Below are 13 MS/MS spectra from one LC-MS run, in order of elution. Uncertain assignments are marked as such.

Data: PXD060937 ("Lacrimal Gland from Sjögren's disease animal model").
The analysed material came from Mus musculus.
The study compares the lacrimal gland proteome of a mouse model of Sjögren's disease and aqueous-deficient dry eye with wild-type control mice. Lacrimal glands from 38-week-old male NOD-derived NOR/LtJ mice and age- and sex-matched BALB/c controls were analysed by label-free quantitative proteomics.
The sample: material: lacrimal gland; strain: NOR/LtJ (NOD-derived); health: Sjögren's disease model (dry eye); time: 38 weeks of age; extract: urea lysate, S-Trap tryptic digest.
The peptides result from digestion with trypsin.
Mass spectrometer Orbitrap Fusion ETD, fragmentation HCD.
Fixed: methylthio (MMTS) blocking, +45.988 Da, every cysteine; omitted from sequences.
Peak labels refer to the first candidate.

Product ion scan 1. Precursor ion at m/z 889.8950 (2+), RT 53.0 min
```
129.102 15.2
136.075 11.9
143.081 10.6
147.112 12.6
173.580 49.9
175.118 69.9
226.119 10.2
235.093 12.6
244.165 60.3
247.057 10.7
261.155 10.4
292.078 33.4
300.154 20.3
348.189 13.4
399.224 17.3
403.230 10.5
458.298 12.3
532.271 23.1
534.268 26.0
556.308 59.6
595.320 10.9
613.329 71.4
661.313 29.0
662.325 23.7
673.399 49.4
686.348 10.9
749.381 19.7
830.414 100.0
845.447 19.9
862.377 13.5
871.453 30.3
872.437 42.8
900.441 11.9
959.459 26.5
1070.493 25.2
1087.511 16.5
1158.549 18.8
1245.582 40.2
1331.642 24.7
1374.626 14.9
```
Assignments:
y1 +K	147.112
y2 +N	261.155
y3 +S	348.189
y4 +W	534.268
y6 +GA	662.325
y8 +PA	830.414
y9 +E	959.459
y10 +Q	1087.511
y11 +A	1158.549
y12 +S	1245.582
y13 +E	1374.626
b2 +AA	143.081
b3 +C	292.078
y1-H2O	129.102
y10-NH3	1070.493
internal-PAG	226.119
Possible sequences:
  AACLESAQEPAGAWSNK (confidence 99%)
Modifications: only the fixed ones
Observed mass: 1777.775 Da

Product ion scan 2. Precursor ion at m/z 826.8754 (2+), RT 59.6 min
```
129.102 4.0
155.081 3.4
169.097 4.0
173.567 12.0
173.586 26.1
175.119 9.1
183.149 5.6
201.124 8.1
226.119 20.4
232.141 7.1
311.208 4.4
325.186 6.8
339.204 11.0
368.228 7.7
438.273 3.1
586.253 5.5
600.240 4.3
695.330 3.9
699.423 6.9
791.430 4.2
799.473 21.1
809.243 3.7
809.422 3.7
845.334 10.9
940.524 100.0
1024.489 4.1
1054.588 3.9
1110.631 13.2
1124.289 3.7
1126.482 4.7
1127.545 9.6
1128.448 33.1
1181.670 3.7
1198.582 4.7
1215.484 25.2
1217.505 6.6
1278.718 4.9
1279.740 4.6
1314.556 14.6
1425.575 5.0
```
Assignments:
y1 +R	175.119
y4 +YVC	586.253
y7 +SGD	845.334
y10 +PAD	1128.448
y11 +S	1215.484
y12 +V	1314.556
b3 +LPQ	339.204
b4 +V	438.273
y13-NH3	1425.575
a2	183.149
a3	311.208
Possible sequences:
  LPQVSPADSGDYVCR (confidence 90%)
Modifications: only the fixed ones
Observed mass: 1651.736 Da

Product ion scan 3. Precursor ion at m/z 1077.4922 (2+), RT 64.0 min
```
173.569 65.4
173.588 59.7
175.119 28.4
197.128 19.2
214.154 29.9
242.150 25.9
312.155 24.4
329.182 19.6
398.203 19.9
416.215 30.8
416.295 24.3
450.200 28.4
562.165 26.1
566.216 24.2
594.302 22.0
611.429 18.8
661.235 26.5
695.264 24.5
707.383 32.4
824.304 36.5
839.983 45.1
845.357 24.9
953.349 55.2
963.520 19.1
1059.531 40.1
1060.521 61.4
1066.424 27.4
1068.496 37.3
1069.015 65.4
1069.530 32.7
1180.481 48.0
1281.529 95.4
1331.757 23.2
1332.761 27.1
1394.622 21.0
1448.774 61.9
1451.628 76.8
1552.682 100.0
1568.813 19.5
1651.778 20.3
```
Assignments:
y1 +R	175.119
y4 +NCQ	566.216
y5 +E	695.264
y6 +E	824.304
y7 +E	953.349
y8 +I	1066.424
y9 +N	1180.481
y10 +T	1281.529
y11 +L	1394.622
y12 +G	1451.628
y13 +T	1552.682
b2 +QL	242.150
b3 +S	329.182
b4 +S	416.215
b3-NH3	312.155
b4-H2O	398.203
a2	214.154
parent-H2O²⁺	1068.496
Possible sequences:
  QLSSSVTGLTNIEEENCQR (confidence 99%)
Modifications: only the fixed ones
Observed mass: 2152.970 Da

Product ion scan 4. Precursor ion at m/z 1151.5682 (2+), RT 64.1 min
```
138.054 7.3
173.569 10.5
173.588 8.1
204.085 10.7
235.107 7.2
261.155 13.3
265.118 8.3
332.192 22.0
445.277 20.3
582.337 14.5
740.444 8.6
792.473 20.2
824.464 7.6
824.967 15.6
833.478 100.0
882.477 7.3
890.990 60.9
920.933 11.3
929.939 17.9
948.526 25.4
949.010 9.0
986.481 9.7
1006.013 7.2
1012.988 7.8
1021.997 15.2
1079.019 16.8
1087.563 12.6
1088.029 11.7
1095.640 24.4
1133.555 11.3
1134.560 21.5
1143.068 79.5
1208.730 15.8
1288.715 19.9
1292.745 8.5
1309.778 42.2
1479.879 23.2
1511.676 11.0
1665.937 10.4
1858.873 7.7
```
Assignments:
y2 +NK	261.155
y3 +A	332.192
y4 +L	445.277
y5 +H	582.337
y7 +PL	792.473
y9 +FR	1095.640
y10 +I	1208.730
y11 +T	1309.778
y13 +GI	1479.879
y13²⁺	740.444
y15 +GE	1665.937
y15²⁺	833.478
y11-NH3	1292.745
y15-H2O²⁺	824.464
y15-NH3²⁺	824.967
b16-NH3²⁺	920.933
b18-NH3²⁺	1012.988
a2	265.118
parent-NH3²⁺	1143.068
Possible sequences:
  EYDDNGEGITIFRPLHLANK (confidence 90%)
Modifications: none
Observed mass: 2301.122 Da

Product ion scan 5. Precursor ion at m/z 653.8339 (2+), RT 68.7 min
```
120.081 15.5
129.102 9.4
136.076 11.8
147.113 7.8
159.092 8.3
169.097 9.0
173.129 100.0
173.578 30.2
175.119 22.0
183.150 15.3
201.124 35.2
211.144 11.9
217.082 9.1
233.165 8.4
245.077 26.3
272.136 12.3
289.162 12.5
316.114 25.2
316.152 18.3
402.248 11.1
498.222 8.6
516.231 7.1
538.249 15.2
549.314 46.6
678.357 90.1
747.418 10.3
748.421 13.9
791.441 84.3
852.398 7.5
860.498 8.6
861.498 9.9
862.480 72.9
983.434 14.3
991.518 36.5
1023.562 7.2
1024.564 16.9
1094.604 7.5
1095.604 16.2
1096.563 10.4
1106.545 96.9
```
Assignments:
y1 +R	175.119
y2 +N	289.162
y3 +I	402.248
y4 +F	549.314
y5 +E	678.357
y6 +I	791.441
y7 +A	862.480
y8 +E	991.518
y9 +D	1106.545
b2 +SL	201.124
b3 +D	316.152
b5 +EA	516.231
y2-NH3	272.136
b5-H2O	498.222
a2	173.129
internal-DE-CO	217.082
internal-DE	245.077
internal-DEA	316.114
imm(F)	120.081
Possible sequences:
  SLDEAIEFINR (confidence 99%)
Modifications: none
Observed mass: 1305.653 Da

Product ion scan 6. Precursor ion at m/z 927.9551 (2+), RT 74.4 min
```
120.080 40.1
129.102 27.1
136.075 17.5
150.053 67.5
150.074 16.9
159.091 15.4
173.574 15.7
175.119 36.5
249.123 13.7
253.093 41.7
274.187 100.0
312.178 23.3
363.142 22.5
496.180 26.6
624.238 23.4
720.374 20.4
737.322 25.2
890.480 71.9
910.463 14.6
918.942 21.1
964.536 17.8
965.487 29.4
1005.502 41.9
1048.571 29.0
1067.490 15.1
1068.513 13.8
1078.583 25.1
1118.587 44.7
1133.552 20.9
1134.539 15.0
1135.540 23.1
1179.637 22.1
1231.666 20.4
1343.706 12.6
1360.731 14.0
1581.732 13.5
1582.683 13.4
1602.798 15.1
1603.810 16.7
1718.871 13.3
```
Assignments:
y1 +R	175.119
y2 +V	274.187
y6	720.374
y8 +GI	890.480
y9 +D	1005.502
y10 +L	1118.587
y11 +L	1231.666
b2 +HD	253.093
b4 +QD	496.180
b5 +Q	624.238
b6 +L	737.322
b10	1135.540
b14	1581.732
b3-H2O	363.142
parent-H2O²⁺	918.942
Possible sequences:
  HDQDQLLDGISMLDVR (confidence 99%)
Modifications: none
Observed mass: 1853.896 Da

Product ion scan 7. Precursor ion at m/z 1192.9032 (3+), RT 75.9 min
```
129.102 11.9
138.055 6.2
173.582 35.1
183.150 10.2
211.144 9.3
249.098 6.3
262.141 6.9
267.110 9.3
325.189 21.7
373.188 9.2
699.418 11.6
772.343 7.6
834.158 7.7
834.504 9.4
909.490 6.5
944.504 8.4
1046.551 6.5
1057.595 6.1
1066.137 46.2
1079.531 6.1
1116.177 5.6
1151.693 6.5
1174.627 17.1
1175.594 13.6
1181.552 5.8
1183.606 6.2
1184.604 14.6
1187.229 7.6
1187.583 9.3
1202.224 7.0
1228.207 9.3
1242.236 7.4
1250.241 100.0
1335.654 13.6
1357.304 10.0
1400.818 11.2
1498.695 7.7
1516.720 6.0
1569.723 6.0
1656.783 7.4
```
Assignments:
y6	772.343
y13	1498.695
y14 +A	1569.723
b8	944.504
b9 +L	1057.595
parent-NH3³⁺	1187.229
Possible sequences:
  KLEMSELLLQQFSSQSSAAGGNEQLQHAMEER (confidence 60%)
Observed mass: 3575.688 Da

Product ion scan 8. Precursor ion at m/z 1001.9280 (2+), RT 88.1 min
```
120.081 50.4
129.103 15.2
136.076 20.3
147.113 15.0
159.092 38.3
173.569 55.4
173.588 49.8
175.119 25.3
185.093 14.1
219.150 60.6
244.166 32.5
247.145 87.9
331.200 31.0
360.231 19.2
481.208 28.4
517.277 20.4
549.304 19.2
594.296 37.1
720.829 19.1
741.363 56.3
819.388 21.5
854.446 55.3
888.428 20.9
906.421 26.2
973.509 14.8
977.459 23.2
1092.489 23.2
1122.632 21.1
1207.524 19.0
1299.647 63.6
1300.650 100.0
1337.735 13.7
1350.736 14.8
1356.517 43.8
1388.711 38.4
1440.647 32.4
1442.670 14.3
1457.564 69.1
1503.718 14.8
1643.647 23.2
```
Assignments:
y1 +K	147.113
y2 +P	244.166
y3 +S	331.200
y4 +W	517.277
y7 +GNM	819.388
y8 +S	906.421
y9 +A	977.459
y10 +D	1092.489
y11 +D	1207.524
y12 +C	1356.517
y13 +T	1457.564
y14 +W	1643.647
b2 +VF	247.145
b3 +I	360.231
y1-H2O	129.103
a2	219.150
internal-SP	185.093
imm(F)	120.081
imm(W)	159.092
Possible sequences:
  VFIWTCDDASGNMWSPK (confidence 99%)
Modifications: only the fixed ones
Observed mass: 2001.841 Da

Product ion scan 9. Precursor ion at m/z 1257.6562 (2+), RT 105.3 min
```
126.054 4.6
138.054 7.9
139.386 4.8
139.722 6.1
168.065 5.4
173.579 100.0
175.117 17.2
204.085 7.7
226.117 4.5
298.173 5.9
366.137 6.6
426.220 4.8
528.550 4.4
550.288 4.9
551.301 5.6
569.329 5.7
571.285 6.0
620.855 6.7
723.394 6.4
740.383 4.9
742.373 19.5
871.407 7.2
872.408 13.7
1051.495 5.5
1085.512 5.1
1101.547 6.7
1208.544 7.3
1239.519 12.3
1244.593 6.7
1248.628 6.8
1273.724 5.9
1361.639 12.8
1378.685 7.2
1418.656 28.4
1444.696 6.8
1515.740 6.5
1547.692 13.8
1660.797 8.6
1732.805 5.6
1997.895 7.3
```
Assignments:
y1 +R	175.117
y9	1101.547
y11 +PY	1361.639
y12 +G	1418.656
y13 +E	1547.692
y14 +L	1660.797
b3 +LSP	298.173
parent-H2O²⁺	1248.628
Possible sequences:
  LSPSLLATALEGPYPVEEICLPR (confidence 90%)
Modifications: only the fixed ones
Observed mass: 2513.298 Da

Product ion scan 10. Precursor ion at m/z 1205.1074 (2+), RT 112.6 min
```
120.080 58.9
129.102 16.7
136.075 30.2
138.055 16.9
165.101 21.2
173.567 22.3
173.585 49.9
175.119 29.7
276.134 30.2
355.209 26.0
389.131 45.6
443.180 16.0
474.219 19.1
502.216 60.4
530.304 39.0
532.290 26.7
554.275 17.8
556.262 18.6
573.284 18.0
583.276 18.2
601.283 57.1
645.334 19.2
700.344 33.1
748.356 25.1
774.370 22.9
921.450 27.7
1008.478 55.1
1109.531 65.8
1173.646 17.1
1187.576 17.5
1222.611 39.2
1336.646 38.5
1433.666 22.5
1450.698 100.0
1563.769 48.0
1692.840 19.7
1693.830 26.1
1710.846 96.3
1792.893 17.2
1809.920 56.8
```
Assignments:
y1 +R	175.119
y4 +QLN	530.304
y5 +D	645.334
b4	389.131
b5 +L	502.216
b6 +V	601.283
b7 +V	700.344
y14-NH3	1692.840
b6-H2O	583.276
a5	474.219
imm(F)	120.080
y14-NH3 iso1	1693.830
Possible sequences:
  SDADLVVFLNNLTSFQDQLNR (confidence 90%)
Modifications: none
Observed mass: 2408.200 Da

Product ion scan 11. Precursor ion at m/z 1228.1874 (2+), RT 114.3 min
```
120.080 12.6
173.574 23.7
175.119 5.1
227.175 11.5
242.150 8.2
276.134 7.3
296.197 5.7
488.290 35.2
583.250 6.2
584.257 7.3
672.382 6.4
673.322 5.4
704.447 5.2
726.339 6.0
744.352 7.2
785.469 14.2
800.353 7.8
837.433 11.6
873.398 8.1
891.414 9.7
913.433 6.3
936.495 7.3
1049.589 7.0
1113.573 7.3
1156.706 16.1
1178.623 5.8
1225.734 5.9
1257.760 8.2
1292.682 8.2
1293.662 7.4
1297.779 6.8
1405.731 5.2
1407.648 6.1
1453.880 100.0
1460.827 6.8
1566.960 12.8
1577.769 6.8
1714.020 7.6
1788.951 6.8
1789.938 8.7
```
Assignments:
y4	488.290
y11	1225.734
b2 +LL	227.175
Possible sequences:
  LLLQSLGDSTMAGVLNQLLPMIK (confidence 60%)
Observed mass: 2454.360 Da

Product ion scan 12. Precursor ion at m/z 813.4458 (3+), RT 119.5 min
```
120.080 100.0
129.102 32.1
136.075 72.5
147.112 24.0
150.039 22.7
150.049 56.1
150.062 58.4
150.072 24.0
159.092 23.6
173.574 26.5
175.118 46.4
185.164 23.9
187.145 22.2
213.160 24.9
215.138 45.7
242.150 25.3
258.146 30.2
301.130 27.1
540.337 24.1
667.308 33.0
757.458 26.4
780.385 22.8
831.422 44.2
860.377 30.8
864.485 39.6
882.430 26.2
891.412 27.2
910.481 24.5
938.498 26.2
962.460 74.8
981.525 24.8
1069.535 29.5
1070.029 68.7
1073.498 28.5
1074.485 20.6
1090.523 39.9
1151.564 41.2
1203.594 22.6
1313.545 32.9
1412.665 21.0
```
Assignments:
y1 +K	147.112
y7	891.412
y8 +A	962.460
y9 +Q	1090.523
y10 +L	1203.594
y1-H2O	129.102
y2-H2O	258.146
y9-NH3	1073.498
y19-NH3²⁺	1069.535
y19-NH3²⁺ iso1	1070.029
Possible sequences:
  ILGPLTEILEGVLQADQQLMEK (confidence 60%)
Observed mass: 2437.316 Da

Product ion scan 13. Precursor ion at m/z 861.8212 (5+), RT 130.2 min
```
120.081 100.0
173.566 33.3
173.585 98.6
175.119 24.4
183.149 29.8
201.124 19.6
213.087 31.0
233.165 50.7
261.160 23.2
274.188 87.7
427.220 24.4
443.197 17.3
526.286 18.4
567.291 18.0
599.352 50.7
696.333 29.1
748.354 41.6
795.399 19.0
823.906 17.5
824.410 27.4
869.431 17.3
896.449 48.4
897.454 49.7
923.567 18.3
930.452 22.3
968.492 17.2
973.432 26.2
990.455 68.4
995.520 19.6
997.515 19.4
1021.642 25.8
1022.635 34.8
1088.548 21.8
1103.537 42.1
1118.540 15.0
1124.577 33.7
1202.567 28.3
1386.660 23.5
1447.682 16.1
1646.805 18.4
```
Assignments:
y1 +R	175.119
y2 +V	274.188
y5 +PID	599.352
y6 +C	748.354
y8 +QN	990.455
y9 +I	1103.537
y36³⁺	1386.660
b2 +FL	261.160
b9	1088.548
b14	1646.805
b14²⁺	823.906
y8-NH3	973.432
a2	233.165
internal-IS	201.124
internal-PD	213.087
internal-PISE	427.220
internal-PISEV	526.286
imm(F)	120.081
b14²⁺ iso1	824.410
Possible sequences:
  FLGPEIFFHPEFANPDFTQPISEVVDEVIQNCPIDVR (confidence 90%)
Modifications: only the fixed ones
Observed mass: 4304.070 Da
Probable co-eluting peptide: KPLLIEIDVPSTAQENQEITVQVTVETQYR (4+, m/z 861.21): y4 567.291, y5 696.333, y6 795.399, y7 896.449, y8 995.520